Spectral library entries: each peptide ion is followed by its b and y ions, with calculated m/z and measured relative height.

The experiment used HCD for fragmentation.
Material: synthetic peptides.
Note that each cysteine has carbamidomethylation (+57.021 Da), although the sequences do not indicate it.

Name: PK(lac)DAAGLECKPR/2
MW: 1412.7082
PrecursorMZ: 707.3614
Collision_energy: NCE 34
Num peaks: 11
175.119 23 y1
272.172 61 y2
298.176 76 b2
400.267 12 y3
413.203 100 b3
484.240 43 b4
555.277 19 b5
612.299 4 b6
689.340 5 y5
802.424 6 y6
859.445 19 y7

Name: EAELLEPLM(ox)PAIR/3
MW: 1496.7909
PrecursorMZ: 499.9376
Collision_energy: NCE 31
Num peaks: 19
175.119 21 y1
201.087 5 b2
228.650 2 y4++
302.168 5 y5++
359.240 6 y3
407.236 29 y7++
443.214 7 b4
456.293 100 y4
471.758 20 y8++
528.299 7 y9++
556.298 8 b5
603.328 29 y5
684.881 1 y12++
685.340 9 b6
716.412 4 y6
782.393 3 b7
813.465 12 y7
942.508 1 y8
1055.592 1 y9

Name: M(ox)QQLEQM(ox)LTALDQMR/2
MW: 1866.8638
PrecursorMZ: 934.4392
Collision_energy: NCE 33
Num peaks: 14
175.119 80 y1
276.101 85 b2
306.159 14 y2
404.160 100 b3
434.218 97 y3
517.244 24 b4
549.245 36 y4
662.329 32 y5
733.366 57 y6
834.414 73 y7
947.498 47 y8
1094.533 12 y9
1222.592 21 y10
1351.634 14 y11

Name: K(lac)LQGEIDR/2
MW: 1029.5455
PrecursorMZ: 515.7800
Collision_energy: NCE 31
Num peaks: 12
175.119 100 y1
290.146 3 y2
314.207 14 b2
359.180 1 y6++
403.230 12 y3
415.722 1 y7++
442.266 9 b3
499.287 30 b4
532.273 4 y4
589.294 42 y5
717.353 50 y6
830.437 25 y7

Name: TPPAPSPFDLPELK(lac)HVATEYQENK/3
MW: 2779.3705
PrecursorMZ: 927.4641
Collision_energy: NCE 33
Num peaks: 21
147.113 94 y1
199.108 100 b2
261.156 49 y2
296.160 62 b3
367.198 75 b4
390.198 13 y3
609.791 14 y10++
681.320 36 y5
810.363 21 y6
879.439 31 y14++
911.411 37 y7
982.448 75 y8
1081.516 58 y9
1115.555 30 y18++
1159.071 15 y19++
1207.597 18 y20++
1218.575 58 y10
1249.610 15 b12
1291.642 28 y22++
1418.691 26 y11
1757.870 49 y14

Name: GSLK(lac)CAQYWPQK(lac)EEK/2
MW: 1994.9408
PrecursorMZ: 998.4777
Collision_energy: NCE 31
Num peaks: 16
145.061 1 b2
147.113 9 y1
258.145 28 b3
276.155 15 y2
405.198 2 y3
590.288 4 y8++
605.314 17 y4
733.373 6 y5
769.851 1 y11++
817.387 4 b7
830.425 100 y6
869.909 3 y12++
1016.505 22 y7
1179.568 13 y8
1307.627 4 y9
1378.664 15 y10

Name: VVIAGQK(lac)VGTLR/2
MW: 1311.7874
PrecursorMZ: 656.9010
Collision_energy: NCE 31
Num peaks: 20
175.119 49 y1
199.144 100 b2
312.228 32 b3
373.232 6 y6++
389.251 8 y3
437.261 8 y7++
440.287 3 b5
446.272 29 y4
465.772 11 y8++
513.303 2 b10++
545.341 36 y5
557.833 5 y10++
568.345 4 b6
745.457 39 y6
768.461 2 b7
873.515 16 y7
930.537 70 y8
1001.574 81 y9
1114.658 46 y10
1213.726 2 y11

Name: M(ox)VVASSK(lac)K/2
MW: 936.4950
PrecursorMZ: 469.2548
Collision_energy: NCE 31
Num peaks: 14
147.113 8 y1
247.111 52 b2
296.669 1 y5++
346.180 35 b3
347.229 12 y2
395.737 1 y7++
417.217 1 b4
434.261 14 y3
504.249 1 b5
521.293 28 y4
592.330 74 y5
691.398 100 y6
790.467 9 y7
791.397 1 b7

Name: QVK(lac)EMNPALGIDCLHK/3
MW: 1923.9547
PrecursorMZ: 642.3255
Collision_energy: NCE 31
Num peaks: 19
147.113 74 y1
228.134 14 b2
279.150 11 b4++
284.172 40 y2
344.670 1 b5++
397.256 10 y3
401.692 41 b6++
428.250 12 b3
450.218 12 b7++
485.737 5 b8++
513.774 2 y9++
557.293 46 b4
688.333 18 b5
749.363 1 y13++
802.376 100 b6
899.429 1 b7
955.503 1 y8
970.466 18 b8
1253.656 1 b11

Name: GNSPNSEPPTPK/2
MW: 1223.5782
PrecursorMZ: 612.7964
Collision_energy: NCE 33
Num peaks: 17
147.113 5 y1
172.072 22 b2
244.166 32 y2
259.104 10 b3
345.213 4 y3
442.266 5 y4
483.748 48 y9++
527.264 9 y10++
539.319 100 y5
668.361 9 y6
686.274 3 b7
755.393 29 y7
783.327 1 b8
869.436 30 y8
966.489 39 y9
981.427 2 b10
1053.521 7 y10

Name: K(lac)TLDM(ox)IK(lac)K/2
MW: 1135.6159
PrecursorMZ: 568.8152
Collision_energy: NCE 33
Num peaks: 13
147.113 42 y1
302.171 46 b2
347.229 71 y2
415.255 12 b3
460.313 19 y3
530.282 8 b4
607.348 21 y4
677.317 12 b5
722.375 48 y5
790.401 8 b6
835.459 100 y6
936.507 74 y7
990.518 3 b7

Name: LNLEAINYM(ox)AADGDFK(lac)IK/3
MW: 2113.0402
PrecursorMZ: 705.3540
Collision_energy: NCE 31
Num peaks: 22
147.113 64 y1
228.134 100 b2
260.197 14 y2
341.218 15 b3
460.313 18 y3
541.298 19 b5
592.287 22 y10++
607.381 23 y4
654.382 13 b6
673.818 4 y11++
722.408 10 y5
768.425 25 b7
779.430 49 y6
887.422 1 y15++
894.457 81 y7
931.488 12 b8
965.494 45 y8
1036.531 56 y9
1078.524 5 b9
1183.566 17 y10
1346.630 3 y11
1460.673 2 y12